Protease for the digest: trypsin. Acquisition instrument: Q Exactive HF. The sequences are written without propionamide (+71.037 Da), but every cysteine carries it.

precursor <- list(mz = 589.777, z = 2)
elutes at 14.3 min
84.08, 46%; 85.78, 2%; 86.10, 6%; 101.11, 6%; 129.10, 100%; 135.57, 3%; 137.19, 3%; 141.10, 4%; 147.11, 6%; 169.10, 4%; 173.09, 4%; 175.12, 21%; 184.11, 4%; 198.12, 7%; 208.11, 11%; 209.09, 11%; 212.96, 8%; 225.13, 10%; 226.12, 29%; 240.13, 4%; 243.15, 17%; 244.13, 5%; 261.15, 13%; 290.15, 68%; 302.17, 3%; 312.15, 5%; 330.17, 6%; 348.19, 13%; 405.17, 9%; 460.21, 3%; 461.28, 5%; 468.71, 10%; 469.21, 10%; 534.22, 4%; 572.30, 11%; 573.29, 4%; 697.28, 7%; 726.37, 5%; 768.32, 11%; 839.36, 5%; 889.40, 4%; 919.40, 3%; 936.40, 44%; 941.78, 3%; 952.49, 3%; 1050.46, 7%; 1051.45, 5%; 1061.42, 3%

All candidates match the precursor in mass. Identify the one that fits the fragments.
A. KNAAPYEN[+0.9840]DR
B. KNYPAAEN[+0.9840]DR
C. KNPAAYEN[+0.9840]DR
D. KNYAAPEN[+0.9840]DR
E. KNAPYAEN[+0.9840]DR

Selected: C, KNPAAYEN[+0.9840]DR. b and y ions matched to peaks: 10 for A, 9 for B, 12 for C, 9 for D and 10 for E.

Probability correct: 99%
Fragment matches: 84.08 -> immonium K-NH3, 101.11 -> a1, 141.10 -> int. PA-CO, 169.10 -> int. PA, 175.12 -> y1, 226.12 -> b2-NH3, 243.15 -> b2, 290.15 -> y2, 405.17 -> y3, 468.71 -> y8(2+), 469.21 -> y8(2+) 13C, 534.22 -> y4, 697.28 -> y5, 768.32 -> y6, 839.36 -> y7, 889.40 -> b8, 919.40 -> y8-NH3, 936.40 -> y8, 1050.46 -> y9